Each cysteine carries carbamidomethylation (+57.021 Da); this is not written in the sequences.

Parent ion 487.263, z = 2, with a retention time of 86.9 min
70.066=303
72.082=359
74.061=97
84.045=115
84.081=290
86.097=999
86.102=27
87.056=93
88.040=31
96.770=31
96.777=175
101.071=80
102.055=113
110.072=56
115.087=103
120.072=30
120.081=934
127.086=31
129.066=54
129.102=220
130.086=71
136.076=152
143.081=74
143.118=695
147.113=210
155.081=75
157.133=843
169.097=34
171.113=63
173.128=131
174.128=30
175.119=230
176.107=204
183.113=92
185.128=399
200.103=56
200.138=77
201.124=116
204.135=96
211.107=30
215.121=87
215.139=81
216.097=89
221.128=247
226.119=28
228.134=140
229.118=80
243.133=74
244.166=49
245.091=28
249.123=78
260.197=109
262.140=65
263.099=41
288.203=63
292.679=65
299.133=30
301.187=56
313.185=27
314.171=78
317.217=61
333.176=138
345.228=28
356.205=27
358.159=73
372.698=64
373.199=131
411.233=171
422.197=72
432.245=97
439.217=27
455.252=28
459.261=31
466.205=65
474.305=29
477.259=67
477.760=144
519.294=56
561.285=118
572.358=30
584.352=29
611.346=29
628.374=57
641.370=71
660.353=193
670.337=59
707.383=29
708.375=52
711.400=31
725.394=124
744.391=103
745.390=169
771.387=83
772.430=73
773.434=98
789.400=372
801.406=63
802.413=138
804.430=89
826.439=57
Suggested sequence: ALEVEVADK
How sure: 99%
Formula: C42H72N10O16
Calculated monoisotopic mass: 972.5128 Da
Share of listed intensity explained: 38%
Order not shown by the fragments: A1-L2
Peak assignments: 86.097 imm(L/I), 157.133 a2, 185.128 b2, 789.400 y7, 72.082 imm(V), 84.081 imm(K-NH3), 129.102 y1-H2O, 147.113 y1, 660.353 y6, 333.176 y3, 561.285 y5, 84.045 imm(E-H2O), 102.055 imm(E), 432.245 y4, 771.387 y7-H2O, 314.171 b3, 358.159 internal EVE, 130.086 y1-NH3, 262.140 y2, 88.040 imm(D)

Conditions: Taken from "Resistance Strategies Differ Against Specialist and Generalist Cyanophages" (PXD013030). The sample: organism: Synechococcus; treatment: cyanophage infection. Proteins were digested with trypsin. Instrument: Q Exactive, HCD.